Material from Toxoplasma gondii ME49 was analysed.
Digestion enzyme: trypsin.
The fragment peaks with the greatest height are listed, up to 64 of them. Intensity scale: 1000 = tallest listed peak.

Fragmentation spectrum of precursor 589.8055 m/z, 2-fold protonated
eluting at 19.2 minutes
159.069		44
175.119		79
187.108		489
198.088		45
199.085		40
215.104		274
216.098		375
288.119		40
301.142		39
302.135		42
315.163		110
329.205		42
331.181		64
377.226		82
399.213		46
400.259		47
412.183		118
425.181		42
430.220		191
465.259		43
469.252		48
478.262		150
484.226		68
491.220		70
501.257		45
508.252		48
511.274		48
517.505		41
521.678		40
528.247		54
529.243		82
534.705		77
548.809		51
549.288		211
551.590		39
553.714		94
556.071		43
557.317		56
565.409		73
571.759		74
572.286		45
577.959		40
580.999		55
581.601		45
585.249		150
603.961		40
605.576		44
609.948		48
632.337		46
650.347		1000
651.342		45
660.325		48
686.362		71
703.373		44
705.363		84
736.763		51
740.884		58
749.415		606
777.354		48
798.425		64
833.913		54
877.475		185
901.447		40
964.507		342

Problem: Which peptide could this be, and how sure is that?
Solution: DVSQVTATTTR
Certainty: very strong
Next best: nothing close

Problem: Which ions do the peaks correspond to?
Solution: 650.347 y6, 749.415 y7, 187.108 a2, 216.098 internal SQ, 964.507 y9, 215.104 b2, 877.475 y8, 478.262 y4, 412.183 b4-18, 175.119 y1, 632.337 y6-18, 198.088 internal SQ-18, 302.135 b3